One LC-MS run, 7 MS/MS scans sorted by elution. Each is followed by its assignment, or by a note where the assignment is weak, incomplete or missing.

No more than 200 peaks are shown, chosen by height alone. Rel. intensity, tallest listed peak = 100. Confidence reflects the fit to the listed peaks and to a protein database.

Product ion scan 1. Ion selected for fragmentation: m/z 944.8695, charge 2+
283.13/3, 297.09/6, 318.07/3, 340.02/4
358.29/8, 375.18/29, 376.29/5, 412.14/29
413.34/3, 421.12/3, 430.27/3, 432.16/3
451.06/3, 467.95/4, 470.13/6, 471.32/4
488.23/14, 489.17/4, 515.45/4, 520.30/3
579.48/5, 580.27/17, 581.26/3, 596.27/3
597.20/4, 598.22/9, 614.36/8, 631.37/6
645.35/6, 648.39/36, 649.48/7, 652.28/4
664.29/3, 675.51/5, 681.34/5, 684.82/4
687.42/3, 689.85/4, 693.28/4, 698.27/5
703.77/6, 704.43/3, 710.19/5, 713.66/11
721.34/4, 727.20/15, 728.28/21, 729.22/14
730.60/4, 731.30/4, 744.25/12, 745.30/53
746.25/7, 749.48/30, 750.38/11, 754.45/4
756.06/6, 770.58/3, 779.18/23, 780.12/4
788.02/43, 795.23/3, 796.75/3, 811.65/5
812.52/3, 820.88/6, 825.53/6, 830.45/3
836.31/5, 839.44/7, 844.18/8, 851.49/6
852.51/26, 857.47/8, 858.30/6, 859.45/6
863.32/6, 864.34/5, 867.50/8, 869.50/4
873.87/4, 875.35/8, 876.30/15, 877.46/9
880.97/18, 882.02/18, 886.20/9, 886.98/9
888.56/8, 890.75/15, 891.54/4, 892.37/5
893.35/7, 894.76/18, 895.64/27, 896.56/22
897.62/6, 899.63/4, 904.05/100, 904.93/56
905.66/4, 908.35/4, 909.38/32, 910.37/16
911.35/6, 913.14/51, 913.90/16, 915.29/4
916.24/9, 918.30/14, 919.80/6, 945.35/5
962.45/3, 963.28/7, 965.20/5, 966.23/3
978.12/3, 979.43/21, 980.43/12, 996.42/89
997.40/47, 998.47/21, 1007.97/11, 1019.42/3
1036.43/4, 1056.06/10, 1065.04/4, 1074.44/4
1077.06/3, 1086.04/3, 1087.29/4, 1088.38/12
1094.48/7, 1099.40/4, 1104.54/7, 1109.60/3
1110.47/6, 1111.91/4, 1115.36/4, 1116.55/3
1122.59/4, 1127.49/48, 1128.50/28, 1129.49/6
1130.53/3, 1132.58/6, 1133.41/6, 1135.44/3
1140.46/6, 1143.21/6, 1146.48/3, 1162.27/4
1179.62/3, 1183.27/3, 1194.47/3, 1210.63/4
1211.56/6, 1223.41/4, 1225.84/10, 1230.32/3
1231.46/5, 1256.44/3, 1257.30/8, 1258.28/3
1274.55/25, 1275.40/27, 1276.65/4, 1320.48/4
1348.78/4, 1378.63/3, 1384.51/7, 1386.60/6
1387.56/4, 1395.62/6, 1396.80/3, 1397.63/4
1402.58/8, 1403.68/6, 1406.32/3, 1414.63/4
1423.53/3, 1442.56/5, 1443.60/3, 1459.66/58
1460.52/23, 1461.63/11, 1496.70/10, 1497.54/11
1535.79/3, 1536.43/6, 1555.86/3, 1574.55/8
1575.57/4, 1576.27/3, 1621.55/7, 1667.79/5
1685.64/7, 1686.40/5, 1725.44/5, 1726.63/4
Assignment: QGENGQ(deam)M(ox)MSC(cam)TC(cam)LGNGK
Certainty: 0.45
Also possible: QGEN(deam)GQM(ox)MSC(cam)TC(cam)LGNGK, probability 0.40; QGEN(deam)GQMM(ox)SC(cam)TC(cam)LGNGK, probability 0.10
The doubt is over which residue is modified.
Organism: Homo sapiens
Identified fragments for the first candidate:
- y4, 375.18
- y5, 488.23
- y6, 648.39
- y7, 749.48
- y8, 909.38
- y9, 996.42
- y10, 1127.49
- y11, 1274.55
- y14, 1574.55
- y14++, 788.02
- y15++, 852.51
- y16++, 880.97
- b8, 893.35
- b10, 1140.46
- y8-NH3, 892.37
- y9-NH3, 979.43
- y10-NH3, 1110.47
- y13-H2O, 1442.56
- b3-H2O, 297.09
- b4-NH3, 412.14
- b6-H2O, 597.20
- b6-NH3, 598.22
- b7-H2O, 744.25
- b7-NH3, 745.30
- b8-H2O, 875.35
- b8-NH3, 876.30
- b11-H2O, 1223.41
- b12-NH3, 1384.51
- b13-NH3, 1497.54
- y4 M+1, 376.29
- b4-NH3 M+1, 413.34
- y5 M+1, 489.17
- y6 M+1, 649.48
- b7-NH3 M+1, 746.25
- y7 M+1, 750.38
- b8-NH3 M+1, 877.46
- y8 M+1, 910.37
- y9 M+1, 997.40
- y10 M+1, 1128.50
- y14 M+1, 1575.57

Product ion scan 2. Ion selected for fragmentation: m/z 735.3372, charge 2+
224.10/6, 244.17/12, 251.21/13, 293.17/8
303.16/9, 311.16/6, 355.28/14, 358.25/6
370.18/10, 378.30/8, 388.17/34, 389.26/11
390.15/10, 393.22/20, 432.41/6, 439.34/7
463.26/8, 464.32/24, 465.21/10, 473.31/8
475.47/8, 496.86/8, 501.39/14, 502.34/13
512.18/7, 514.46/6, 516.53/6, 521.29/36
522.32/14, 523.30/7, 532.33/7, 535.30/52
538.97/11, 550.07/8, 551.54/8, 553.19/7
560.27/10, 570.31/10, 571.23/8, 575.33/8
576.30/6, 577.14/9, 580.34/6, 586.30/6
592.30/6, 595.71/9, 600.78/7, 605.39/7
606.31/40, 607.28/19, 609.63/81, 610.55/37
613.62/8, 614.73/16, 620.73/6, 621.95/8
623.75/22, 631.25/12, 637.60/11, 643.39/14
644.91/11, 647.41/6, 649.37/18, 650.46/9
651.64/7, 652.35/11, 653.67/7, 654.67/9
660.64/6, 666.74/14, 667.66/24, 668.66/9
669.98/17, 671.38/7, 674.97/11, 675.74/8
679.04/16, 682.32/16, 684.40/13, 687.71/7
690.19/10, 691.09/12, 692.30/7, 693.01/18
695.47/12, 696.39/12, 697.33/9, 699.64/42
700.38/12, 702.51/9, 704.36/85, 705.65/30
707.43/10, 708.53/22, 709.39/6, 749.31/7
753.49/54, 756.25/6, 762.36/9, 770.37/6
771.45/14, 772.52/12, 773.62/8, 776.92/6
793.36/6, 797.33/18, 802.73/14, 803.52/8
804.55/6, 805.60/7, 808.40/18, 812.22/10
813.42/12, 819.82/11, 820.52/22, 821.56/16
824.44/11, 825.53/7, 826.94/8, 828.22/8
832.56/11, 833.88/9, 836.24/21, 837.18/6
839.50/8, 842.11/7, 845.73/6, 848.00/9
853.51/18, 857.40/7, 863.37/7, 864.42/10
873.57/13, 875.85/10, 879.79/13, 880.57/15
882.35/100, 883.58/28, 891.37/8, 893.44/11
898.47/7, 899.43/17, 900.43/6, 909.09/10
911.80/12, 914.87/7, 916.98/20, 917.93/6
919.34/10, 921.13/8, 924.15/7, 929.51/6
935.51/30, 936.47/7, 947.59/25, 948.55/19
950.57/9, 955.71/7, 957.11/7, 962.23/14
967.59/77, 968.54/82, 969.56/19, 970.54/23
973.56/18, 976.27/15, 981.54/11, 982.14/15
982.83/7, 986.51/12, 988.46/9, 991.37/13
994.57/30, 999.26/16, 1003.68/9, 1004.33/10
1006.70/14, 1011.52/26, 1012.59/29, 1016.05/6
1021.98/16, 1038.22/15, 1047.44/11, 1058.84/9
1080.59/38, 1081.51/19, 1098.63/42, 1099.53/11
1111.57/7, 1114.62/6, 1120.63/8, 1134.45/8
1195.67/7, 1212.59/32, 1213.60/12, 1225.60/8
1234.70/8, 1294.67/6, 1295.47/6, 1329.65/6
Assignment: (fo)-TKNSEEFAAAMSR
Certainty: 0.85
Also possible: something else, probability 0.15
Elemental formula: C60H96N18O23S | Precursor mass error: -1.2 ppm | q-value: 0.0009 | Organism: Homo sapiens | Residues whose order the peaks leave open: T1-K2, M11-R13
Identified fragments:
- y3, 393.22
- y4, 464.32
- y5, 535.30
- y6, 606.31
- y7, 753.49
- y8, 882.35
- y9, 1011.52
- y10, 1098.63
- y11, 1212.59
- b7, 864.42
- b8, 935.51
- y2-H2O, 244.17
- b3-NH3, 355.28
- b5-H2O, 570.31
- b6-NH3, 700.38
- b9-H2O, 988.46
- y4 M+1, 465.21
- y6 M+1, 607.28
- b8 M+1, 936.47
- y10 M+1, 1099.53
- y11 M+1, 1213.60

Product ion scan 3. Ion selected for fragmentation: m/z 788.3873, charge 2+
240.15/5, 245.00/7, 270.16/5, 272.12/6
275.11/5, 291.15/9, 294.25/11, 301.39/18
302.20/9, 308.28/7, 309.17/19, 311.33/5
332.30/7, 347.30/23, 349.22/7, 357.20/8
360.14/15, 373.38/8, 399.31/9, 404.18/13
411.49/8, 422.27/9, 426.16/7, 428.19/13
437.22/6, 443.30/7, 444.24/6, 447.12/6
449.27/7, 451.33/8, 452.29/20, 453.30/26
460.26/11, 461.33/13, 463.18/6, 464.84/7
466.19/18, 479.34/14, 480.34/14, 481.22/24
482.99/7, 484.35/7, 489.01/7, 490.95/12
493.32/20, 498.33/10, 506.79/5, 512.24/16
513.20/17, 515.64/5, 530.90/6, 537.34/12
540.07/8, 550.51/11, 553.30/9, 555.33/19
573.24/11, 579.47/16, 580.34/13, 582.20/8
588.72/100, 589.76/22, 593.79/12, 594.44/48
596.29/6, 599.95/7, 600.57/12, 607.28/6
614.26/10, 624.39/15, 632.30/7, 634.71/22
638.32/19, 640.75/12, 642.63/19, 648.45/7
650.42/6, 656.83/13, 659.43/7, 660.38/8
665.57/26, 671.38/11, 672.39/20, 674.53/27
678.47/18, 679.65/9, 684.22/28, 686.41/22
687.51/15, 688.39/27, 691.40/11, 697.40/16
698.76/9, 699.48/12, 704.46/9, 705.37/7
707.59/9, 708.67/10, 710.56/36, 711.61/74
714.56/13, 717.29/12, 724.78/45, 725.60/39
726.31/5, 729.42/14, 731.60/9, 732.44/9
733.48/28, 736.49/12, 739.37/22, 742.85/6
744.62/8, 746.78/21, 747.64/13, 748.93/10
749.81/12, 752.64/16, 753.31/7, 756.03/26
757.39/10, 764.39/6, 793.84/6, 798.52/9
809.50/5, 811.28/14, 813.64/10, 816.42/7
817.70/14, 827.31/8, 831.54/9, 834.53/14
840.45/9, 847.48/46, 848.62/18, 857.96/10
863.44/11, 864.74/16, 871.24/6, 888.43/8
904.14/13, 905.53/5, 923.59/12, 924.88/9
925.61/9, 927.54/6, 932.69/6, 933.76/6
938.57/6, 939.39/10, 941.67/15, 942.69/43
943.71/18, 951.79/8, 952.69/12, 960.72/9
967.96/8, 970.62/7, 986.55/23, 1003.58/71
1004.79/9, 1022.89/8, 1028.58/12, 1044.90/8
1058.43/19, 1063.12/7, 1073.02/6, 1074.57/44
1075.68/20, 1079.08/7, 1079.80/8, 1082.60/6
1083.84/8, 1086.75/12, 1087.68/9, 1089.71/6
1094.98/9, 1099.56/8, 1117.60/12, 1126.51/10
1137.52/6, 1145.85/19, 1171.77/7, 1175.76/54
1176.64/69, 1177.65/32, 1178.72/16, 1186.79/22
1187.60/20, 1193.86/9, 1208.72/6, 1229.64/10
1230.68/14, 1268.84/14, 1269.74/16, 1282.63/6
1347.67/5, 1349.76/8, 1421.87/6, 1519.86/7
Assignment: EATEAAK(fo)C(cam)NLLAEK
Certainty: 0.85
Also possible: something else, probability 0.15
Elemental formula: C65H110N18O25S | Precursor mass error: -0.6 ppm | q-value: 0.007 | Organism: Homo sapiens | Residues whose order the peaks leave open: E1-T3, E4-A5, C8-L10, A12-K14
Identified fragments:
- y3, 347.30
- y4, 460.26
- y7, 847.48
- y8, 1003.58
- y9, 1074.57
- b3, 302.20
- b6, 573.24
- b7, 729.42
- b11, 1229.64
- y4-NH3, 443.30
- b5-H2O, 484.35
- b6-H2O, 555.33
- b10-NH3, 1099.56
- b12-H2O, 1282.63
- y7 M+1, 848.62
- y9 M+1, 1075.68

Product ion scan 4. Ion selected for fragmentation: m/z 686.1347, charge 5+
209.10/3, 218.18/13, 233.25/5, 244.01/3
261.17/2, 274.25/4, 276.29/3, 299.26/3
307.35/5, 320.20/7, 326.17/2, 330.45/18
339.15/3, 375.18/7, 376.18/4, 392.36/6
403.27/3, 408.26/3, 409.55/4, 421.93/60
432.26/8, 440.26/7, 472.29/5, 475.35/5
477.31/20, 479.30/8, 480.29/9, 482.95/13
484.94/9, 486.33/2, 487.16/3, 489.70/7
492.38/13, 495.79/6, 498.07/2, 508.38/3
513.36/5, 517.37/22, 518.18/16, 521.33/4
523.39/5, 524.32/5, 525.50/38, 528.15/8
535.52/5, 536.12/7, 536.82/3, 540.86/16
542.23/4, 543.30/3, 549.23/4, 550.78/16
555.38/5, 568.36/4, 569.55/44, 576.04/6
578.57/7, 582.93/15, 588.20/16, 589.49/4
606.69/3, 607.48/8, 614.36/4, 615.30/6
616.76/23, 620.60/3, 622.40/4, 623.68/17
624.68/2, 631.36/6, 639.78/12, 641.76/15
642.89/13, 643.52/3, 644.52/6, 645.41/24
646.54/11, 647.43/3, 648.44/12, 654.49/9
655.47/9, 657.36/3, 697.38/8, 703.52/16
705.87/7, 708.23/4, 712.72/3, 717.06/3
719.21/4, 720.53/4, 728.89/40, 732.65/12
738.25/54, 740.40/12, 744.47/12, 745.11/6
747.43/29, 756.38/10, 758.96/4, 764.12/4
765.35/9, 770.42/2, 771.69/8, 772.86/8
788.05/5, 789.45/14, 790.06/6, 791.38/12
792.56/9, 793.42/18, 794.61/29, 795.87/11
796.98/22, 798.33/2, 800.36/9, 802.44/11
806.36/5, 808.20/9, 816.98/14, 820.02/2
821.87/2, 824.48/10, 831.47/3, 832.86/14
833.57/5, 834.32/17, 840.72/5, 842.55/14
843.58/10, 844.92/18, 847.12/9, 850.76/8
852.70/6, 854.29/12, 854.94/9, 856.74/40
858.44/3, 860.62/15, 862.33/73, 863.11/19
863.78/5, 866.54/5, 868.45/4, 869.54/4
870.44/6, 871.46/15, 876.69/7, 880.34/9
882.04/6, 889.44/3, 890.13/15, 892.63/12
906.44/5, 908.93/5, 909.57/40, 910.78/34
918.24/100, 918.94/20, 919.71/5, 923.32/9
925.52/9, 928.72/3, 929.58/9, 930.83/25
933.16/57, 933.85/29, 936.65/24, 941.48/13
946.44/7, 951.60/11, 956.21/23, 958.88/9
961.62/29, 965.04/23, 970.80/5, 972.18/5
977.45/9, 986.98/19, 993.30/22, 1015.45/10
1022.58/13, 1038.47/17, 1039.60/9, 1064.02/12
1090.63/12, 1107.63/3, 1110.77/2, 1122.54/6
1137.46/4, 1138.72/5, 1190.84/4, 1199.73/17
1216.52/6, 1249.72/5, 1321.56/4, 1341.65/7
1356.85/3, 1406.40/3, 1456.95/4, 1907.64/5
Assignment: FSC(cam)KPGFTIVGPNSVQC(cam)YHFGLSPDLPIC(cam)K at M+1
Certainty: 0.65
Also possible: FSC(cam)KPGFTIVGPN(deam)SVQC(cam)YHFGLSPDLPIC(cam)K, probability 0.15; something else, probability 0.20
The 1 Da shift has two readings: isotope or deamidation.
Organism: Homo sapiens
Identified fragments for the first candidate:
- y4, 517.37
- y7, 842.55
- y7++, 421.93
- y8, 929.58
- y15++, 918.24
- b8, 925.52
- b9, 1038.47
- b10, 1137.46
- b10++, 569.55
- b13++, 703.52
- b16++, 860.62
- b19++, 1090.63
- b23+++, 862.33
- b25+++, 933.16
- b7-H2O, 806.36
- b7 or y7-H2O, 824.48
- b9 M+1, 1039.60

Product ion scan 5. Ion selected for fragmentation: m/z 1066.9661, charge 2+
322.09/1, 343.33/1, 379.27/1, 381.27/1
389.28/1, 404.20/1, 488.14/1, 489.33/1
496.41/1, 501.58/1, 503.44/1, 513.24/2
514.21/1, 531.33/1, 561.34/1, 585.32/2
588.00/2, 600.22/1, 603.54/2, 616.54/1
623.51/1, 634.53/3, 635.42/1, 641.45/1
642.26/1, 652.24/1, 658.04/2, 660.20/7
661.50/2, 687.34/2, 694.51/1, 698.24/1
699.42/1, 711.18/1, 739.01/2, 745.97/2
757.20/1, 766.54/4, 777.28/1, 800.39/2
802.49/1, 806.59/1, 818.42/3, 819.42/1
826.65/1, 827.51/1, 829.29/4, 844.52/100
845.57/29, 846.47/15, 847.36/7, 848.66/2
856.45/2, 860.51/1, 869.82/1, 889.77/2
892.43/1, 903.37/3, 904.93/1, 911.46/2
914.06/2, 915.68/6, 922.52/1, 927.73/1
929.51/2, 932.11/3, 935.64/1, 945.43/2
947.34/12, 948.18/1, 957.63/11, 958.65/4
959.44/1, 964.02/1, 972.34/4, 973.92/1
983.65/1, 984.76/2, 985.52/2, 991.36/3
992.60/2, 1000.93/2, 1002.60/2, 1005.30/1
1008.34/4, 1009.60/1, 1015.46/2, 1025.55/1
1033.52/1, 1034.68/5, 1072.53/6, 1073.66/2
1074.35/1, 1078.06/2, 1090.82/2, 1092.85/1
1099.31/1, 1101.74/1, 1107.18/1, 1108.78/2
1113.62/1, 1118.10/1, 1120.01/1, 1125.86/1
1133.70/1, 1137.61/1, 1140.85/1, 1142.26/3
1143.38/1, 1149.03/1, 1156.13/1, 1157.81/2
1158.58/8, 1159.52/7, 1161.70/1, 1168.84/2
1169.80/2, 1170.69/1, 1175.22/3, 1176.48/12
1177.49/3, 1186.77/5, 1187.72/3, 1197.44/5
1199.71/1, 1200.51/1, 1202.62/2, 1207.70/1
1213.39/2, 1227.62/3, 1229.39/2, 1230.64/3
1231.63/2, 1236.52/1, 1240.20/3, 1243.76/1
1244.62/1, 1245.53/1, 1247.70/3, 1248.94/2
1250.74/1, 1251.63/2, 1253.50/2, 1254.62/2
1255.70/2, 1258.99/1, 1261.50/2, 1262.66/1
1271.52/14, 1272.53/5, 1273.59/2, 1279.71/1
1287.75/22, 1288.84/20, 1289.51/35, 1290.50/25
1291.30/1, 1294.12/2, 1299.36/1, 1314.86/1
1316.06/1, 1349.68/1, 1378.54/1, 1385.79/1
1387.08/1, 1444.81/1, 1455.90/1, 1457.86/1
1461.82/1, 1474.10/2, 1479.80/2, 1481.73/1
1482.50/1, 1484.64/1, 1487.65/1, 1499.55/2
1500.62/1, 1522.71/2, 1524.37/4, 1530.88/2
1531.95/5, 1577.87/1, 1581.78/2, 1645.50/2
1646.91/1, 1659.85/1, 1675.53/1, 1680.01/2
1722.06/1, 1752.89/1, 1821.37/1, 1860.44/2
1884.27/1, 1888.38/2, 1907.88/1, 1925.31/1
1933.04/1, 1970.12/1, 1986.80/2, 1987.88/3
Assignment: EC(cam)D(-h2o)TDGWTNDIPIC(cam)EVVK
Certainty: 0.40
Also possible: EC(cam)DTD(-h2o)GWTNDIPIC(cam)EVVK, probability 0.25; EC(cam)DT(-h2o)DGWTNDIPIC(cam)EVVK, probability 0.20; something else, probability 0.15
The doubt is over which residue is modified.
Organism: Homo sapiens
Identified fragments for the first candidate:
- y5, 634.53
- y7, 844.52
- y8, 957.63
- y9, 1072.53
- y10, 1186.77
- y11, 1287.75
- y13, 1530.88
- b6, 660.20
- b8, 947.34
- b10, 1176.48
- b11, 1289.51
- b7-NH3, 829.29
- b8-H2O, 929.51
- b10-H2O, 1158.58
- b11-H2O, 1271.52
- a7, 818.42
- a11, 1261.50
- y5 M+1, 635.42
- y7 M+1, 845.57
- b8 M+1, 948.18
- y8 M+1, 958.65
- y9 M+1, 1073.66
- b10 M+1, 1177.49
- y10 M+1, 1187.72
- y11 M+1, 1288.84
- b11 M+1, 1290.50

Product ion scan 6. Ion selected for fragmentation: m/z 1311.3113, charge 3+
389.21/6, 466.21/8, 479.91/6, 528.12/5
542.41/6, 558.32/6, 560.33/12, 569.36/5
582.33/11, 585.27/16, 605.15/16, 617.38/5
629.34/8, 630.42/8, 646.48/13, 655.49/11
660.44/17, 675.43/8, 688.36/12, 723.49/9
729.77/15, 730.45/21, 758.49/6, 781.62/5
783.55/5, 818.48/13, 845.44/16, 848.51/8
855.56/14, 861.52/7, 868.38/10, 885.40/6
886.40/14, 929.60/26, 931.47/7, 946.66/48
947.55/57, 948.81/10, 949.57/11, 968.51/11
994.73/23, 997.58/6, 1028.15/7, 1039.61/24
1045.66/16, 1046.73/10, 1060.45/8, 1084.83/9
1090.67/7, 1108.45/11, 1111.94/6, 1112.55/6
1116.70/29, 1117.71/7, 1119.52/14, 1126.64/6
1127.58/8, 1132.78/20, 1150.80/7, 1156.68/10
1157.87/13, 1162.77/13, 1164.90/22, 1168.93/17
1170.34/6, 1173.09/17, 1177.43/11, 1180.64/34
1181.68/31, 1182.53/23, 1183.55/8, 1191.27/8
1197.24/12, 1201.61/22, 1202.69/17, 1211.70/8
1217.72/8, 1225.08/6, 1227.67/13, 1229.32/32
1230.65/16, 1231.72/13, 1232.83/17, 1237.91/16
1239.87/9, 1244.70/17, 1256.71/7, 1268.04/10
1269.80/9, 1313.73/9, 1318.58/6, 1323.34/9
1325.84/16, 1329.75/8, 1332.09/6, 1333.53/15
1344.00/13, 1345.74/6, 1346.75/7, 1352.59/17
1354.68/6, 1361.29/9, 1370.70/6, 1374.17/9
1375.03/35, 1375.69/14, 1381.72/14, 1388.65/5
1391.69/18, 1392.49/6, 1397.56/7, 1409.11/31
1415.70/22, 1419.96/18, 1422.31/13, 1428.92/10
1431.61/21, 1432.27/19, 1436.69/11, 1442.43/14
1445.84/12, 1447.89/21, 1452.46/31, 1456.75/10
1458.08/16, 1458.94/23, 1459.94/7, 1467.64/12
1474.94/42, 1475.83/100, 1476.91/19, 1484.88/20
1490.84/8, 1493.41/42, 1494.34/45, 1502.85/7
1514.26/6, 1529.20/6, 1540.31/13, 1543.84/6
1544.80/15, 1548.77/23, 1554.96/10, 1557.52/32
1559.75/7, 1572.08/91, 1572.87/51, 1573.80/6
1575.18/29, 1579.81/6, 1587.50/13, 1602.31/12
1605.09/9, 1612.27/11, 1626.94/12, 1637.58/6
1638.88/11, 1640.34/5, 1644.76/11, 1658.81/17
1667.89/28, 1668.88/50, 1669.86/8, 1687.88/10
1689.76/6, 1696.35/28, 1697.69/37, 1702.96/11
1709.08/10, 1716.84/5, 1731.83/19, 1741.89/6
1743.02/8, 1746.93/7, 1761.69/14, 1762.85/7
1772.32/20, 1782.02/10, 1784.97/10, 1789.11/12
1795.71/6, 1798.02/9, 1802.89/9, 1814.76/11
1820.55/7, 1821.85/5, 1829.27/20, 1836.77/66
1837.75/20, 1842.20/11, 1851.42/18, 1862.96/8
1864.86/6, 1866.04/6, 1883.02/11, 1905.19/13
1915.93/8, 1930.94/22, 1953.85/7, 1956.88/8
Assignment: GGASEHITTLAYQELPTADLMQEWGDAVQYNPAIIK at M+1
Certainty: 0.70
Also possible: GGASEHITTLAYQ(deam)ELPTADLMQEWGDAVQYNPAIIK, probability 0.05; something else, probability 0.25
Identified fragments for the first candidate:
- y6, 655.49
- y7, 818.48
- y8, 946.66
- y9, 1045.66
- y10, 1116.70
- y13, 1474.94
- y15, 1731.83
- y16, 1862.96
- y21++, 1180.64
- y29++, 1640.34
- b12, 1201.61
- b13, 1329.75
- b14, 1458.94
- b15, 1572.08
- b16, 1668.88
- b22++, 1164.90
- b23++, 1229.32
- b28++, 1493.41
- b29++, 1557.52
- b30++, 1638.88
- b34++, 1836.77
- b10-H2O, 949.57
- y9 M+1, 1046.73
- y10 M+1, 1117.71
- b12 M+1, 1202.69
- b14 M+1, 1459.94
- b16 M+1, 1669.86

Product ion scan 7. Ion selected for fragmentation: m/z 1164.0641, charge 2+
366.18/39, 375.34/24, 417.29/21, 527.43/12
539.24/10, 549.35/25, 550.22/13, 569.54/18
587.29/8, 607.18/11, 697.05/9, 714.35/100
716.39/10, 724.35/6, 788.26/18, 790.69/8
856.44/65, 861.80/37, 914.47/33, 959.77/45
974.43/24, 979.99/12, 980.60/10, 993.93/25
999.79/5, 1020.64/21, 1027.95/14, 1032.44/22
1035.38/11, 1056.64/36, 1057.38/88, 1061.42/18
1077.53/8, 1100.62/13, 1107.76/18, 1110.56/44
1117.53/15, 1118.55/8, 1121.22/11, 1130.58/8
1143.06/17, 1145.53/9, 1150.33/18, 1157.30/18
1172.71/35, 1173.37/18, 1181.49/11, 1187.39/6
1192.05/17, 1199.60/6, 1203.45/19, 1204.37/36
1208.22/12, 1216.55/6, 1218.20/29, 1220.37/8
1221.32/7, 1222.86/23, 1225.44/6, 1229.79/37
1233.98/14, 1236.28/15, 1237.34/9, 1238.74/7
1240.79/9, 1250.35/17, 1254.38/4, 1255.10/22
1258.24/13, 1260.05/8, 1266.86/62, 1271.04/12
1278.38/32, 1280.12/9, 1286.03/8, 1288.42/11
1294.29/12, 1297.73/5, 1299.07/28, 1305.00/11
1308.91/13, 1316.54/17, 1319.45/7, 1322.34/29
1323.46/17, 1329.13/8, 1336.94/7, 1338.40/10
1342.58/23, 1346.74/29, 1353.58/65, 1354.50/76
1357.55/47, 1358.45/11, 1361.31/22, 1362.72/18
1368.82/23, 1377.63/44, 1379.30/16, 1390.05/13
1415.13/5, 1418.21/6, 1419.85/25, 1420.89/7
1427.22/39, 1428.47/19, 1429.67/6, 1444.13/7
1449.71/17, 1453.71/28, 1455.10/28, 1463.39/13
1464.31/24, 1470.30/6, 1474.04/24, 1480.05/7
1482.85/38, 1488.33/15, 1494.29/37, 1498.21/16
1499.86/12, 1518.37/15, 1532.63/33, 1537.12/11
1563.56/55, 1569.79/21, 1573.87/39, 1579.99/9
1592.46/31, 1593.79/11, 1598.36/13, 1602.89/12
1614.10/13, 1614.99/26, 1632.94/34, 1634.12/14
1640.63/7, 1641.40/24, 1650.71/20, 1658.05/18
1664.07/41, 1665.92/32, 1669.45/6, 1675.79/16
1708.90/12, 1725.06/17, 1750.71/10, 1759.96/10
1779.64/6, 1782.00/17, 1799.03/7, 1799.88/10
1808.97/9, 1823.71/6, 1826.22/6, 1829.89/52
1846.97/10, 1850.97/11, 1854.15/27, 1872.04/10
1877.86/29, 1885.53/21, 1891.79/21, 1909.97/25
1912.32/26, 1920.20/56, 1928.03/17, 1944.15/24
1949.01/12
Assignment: (fo)-NDNDNIFLSPLSISTAFAMTK
Certainty: 0.40
Also possible: something else, probability 0.60
Identified fragments:
- y8, 856.44
- y10, 1056.64
- y12, 1266.86
- y13, 1353.58
- y15, 1614.10
- b6, 714.35
- b8, 974.43
- b9, 1061.42
- b17, 1877.86
- b18, 1949.01
- y13-NH3, 1336.94
- b13-H2O, 1453.71
- a10, 1130.58

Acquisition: Sample species: Homo sapiens. Conditions of this sample: material: blood plasma, immunodepleted of 14 abundant proteins. Protein digestion was performed with trypsin. Instrument: LTQ Orbitrap Elite, CID. Low-resolution MS/MS; allow 0.5 m/z on fragment masses.